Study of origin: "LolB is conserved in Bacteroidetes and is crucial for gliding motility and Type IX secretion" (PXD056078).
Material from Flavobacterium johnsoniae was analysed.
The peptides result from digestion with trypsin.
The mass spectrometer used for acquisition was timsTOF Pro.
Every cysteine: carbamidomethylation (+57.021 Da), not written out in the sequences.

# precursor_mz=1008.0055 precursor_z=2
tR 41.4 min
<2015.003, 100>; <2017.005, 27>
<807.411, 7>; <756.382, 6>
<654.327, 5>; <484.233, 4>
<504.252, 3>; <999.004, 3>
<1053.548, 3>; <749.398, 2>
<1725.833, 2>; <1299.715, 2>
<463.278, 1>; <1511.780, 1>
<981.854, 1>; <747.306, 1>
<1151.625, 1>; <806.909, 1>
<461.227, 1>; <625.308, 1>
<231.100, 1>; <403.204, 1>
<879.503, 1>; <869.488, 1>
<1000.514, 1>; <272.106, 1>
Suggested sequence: ASMITPDFVGQTIAVHN[Deamidated]GR, medium
Ions assigned:
<2015.003, 100> <precursor>; <2017.005, 27> <unknown>
<807.411, 7> <unknown>; <756.382, 6> <y14++>
<654.327, 5> <y6>; <484.233, 4> <y4>
<504.252, 3> <b5>; <999.004, 3> <precursor-H2O++>
<1053.548, 3> <y10>; <749.398, 2> <unknown>
<1725.833, 2> <unknown>; <1299.715, 2> <unknown>
<463.278, 1> <unknown>; <1511.780, 1> <y14>
<981.854, 1> <unknown>; <747.306, 1> <unknown>
<1151.625, 1> <unknown>; <806.909, 1> <y15++>
<461.227, 1> <unknown>; <625.308, 1> <unknown>
<231.100, 1> <unknown>; <403.204, 1> <b4>
<879.503, 1> <unknown>; <869.488, 1> <unknown>
<1000.514, 1> <unknown>; <272.106, 1> <b3-H2O>